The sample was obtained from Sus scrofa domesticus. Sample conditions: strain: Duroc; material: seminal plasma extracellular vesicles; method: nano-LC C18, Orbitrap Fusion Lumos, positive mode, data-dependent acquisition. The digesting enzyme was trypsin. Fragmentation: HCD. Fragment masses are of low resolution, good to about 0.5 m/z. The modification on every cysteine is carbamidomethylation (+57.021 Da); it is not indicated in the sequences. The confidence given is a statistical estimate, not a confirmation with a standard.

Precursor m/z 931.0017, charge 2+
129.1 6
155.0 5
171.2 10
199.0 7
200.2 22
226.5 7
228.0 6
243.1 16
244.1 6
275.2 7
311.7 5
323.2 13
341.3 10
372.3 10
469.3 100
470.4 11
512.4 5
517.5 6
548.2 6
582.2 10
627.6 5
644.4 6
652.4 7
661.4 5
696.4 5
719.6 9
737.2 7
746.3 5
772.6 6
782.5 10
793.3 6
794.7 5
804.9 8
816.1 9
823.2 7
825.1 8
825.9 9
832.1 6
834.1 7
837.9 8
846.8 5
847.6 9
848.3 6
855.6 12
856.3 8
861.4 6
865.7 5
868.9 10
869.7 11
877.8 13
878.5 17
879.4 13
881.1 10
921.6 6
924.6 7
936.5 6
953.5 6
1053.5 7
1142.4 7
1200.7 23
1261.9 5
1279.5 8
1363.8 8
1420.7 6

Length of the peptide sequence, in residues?
16 residues long.

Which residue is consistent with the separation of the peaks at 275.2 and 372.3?
gap=97.1; residue=proline (P); residue mass=97.1

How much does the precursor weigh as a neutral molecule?
Neutral mass = 2 × (m/z − 1.00728) = 1859.989 Da.

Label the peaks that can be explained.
{"y2": 275.2, "y3": 372.3, "y4": 469.3, "y5": 582.2, "y8": 924.6, "y9": 1053.5, "y10": 1200.7, "y11": 1363.8, "y12": 1420.7, "y14++": 832.1, "b2": 199.0, "b6": 661.4, "b11": 1279.5, "y1-H2O": 129.1, "b6-NH3": 644.4, "a2": 171.2, "y4 isotope": 470.4}

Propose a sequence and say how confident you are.
VVNQGYFEENVLPPKK
Chance of being right: 0.99

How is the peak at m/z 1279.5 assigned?
m/z 1279.5 is labelled b11, which refers to the first 11 residues (VVNQGYFEENV), charge 1+.

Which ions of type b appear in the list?
b2, b6 and b11.